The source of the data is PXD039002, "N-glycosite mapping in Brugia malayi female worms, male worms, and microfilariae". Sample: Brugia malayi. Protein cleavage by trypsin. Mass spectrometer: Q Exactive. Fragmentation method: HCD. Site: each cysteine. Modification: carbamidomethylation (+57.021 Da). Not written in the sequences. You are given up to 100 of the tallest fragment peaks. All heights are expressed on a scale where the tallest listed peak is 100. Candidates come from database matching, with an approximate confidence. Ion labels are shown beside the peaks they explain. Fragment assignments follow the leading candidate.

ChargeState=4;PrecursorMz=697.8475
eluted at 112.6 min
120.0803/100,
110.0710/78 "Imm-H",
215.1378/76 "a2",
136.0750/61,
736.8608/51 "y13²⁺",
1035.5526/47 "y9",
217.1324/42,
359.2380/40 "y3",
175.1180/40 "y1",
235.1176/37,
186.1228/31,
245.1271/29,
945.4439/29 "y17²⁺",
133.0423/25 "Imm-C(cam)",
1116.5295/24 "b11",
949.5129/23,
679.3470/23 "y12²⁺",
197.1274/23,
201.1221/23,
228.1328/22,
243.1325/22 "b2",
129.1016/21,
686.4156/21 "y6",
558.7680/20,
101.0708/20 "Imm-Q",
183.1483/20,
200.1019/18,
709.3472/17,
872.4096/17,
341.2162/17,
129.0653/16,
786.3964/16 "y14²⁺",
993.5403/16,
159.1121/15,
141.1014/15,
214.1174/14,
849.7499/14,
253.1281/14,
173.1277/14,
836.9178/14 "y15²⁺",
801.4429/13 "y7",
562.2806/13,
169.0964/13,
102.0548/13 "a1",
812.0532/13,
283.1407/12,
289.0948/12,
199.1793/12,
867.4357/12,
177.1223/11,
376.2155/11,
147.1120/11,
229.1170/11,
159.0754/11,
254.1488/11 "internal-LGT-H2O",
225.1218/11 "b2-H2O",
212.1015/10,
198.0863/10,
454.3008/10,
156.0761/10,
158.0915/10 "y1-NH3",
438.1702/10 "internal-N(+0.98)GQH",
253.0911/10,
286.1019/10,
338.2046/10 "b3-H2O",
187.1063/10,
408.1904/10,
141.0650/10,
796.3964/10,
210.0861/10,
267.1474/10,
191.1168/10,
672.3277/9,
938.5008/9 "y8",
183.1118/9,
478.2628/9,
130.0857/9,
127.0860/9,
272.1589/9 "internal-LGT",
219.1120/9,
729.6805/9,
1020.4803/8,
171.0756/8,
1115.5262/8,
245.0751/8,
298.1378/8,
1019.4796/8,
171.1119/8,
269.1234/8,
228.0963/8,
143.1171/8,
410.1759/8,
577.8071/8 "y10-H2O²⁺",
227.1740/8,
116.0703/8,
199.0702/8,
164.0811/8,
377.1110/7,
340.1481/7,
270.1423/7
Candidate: EILGTAQSVGCTVN(+0.98)GQHPHDIVDAIR
Probability: 90%
Runners-up: none in contention
Monoisotopic mass: 2787.3610 Da
Precursor mass error: -0.0 ppm
Backbone bonds with an ion: 12 of 25
Neutral mass: 2787.361 Da